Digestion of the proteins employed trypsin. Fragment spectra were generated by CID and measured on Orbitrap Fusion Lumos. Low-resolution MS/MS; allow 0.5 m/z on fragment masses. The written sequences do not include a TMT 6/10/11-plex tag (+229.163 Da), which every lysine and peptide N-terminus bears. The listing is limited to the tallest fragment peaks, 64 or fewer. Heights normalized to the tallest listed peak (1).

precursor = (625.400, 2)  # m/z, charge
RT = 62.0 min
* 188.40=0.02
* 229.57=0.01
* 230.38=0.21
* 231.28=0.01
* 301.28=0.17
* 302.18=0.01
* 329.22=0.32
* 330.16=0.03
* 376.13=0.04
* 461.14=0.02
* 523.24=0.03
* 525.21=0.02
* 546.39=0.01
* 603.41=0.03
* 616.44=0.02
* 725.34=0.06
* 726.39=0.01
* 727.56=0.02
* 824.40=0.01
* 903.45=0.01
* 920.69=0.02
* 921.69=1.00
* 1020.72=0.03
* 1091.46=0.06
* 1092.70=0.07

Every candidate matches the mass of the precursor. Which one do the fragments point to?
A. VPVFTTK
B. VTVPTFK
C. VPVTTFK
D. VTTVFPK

C fits best.

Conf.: 0.99
What each peak is: y6 (921.69), b1 (329.22), a1 (301.28), y4 (725.34), y1 (376.13), y2 (523.24), b3 (525.21), precursor-H2O(2+) (616.44), y6(2+) (461.14), y4+i (726.39), y6-H2O (903.45)